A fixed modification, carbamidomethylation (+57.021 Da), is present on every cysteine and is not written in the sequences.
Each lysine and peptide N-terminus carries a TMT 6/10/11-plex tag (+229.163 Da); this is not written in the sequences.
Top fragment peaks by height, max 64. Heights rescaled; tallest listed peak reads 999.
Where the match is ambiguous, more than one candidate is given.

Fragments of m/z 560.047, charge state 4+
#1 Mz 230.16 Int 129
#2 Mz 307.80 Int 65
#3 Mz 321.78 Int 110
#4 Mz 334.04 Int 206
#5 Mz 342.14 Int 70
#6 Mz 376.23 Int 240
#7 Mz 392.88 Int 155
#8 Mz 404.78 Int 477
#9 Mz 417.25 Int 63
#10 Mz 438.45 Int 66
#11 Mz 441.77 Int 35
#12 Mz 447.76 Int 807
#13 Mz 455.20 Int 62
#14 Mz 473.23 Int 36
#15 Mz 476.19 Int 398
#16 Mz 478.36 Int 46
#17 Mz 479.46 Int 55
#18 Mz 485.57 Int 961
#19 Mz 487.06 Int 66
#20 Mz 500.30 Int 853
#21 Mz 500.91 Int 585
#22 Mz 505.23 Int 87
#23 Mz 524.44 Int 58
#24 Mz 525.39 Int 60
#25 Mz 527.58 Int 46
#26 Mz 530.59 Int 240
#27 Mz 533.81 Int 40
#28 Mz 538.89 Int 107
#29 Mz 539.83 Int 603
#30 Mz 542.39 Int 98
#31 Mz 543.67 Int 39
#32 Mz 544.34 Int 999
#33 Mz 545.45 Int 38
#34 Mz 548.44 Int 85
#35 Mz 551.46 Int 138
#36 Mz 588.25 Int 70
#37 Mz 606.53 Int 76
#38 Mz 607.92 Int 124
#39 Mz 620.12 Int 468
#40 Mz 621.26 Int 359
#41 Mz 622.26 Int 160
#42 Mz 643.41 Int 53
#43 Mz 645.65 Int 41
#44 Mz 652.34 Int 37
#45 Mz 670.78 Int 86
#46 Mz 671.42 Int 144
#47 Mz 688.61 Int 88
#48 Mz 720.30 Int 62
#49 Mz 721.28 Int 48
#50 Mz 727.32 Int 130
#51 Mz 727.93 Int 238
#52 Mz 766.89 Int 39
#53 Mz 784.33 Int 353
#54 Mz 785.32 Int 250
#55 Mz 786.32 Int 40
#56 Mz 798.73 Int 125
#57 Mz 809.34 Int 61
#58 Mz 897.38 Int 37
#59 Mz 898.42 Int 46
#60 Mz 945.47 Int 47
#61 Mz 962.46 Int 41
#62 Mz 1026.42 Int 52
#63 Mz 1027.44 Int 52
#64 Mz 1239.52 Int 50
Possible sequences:
  STSHKPDEIYGM[Oxidation]IER | 0.99
Monoisotopic mass: 2236.1564 Da
Cleavages seen: 9 of 14
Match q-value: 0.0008
From protein: N(6)-adenosine-methyltransferase catalytic subunit METTL3 (METTL3, Q86U44)
Position in protein: 509-523
Taxon: Homo sapiens
Residues the ladder does not order: S1-S3, P6-D7, G11-M12, I13-E14
Peaks accounted for: 321.78 -> b4++; 392.88 -> y6++; 404.78 -> b7+++; 417.25 -> y3; 447.76 -> b8+++; 485.57 -> b9+++; 500.30 -> b5++; 505.23 -> b3; 539.83 -> b10+++; 606.53 -> b7++; 607.92 -> b12+++; 620.12 -> y10++; 670.78 -> b8++; 688.61 -> b14+++; 727.32 -> b9++; 784.33 -> y6; 798.73 -> y11++; 897.38 -> y7; 1026.42 -> y8

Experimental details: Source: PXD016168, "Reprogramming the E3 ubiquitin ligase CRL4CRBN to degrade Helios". Taxonomy: Homo sapiens. Digestion protease: trypsin. Spectra were recorded on Orbitrap Fusion Lumos using CID fragmentation. Fragment tolerance: 0.5 m/z.